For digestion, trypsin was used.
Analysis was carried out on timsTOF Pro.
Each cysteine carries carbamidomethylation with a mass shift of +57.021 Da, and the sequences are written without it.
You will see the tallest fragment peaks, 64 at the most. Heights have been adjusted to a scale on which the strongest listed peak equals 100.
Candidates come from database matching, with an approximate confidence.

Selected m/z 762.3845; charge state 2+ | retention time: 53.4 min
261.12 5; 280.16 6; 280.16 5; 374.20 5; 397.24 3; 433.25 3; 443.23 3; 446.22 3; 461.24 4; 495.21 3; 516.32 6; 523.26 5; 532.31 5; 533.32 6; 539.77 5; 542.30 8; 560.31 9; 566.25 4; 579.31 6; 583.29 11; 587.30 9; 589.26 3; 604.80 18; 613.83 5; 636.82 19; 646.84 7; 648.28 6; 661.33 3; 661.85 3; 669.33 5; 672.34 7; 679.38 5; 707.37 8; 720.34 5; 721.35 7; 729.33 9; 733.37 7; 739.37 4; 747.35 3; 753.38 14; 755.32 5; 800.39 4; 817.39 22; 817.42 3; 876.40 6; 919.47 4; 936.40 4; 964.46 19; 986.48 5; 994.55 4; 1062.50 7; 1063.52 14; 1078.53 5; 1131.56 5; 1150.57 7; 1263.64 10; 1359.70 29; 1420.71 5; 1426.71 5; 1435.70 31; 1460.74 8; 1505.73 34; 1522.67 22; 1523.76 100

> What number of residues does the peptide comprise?
Peptide length = 12 residues.

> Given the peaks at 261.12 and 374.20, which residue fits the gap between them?
Peak-to-peak difference 113.08; matches leucine or isoleucine (L/I), residue mass 113.08.

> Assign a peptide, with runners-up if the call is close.
IM(ox)ISVWAM(ox)EQKR - 0.99

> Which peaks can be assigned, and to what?
1523.76 = precursor, 964.46 = b8, 753.38 = precursor-18^2, 1063.52 = y8, 1263.64 = y10, 560.31 = b5, 542.30 = b5-18, 1150.57 = y9, 523.26 = y8-18^2, 374.20 = b3, 261.12 = b2, 532.31 = a5, 461.24 = b4, 817.42 = b7, 443.23 = b4-18, 397.24 = b4-64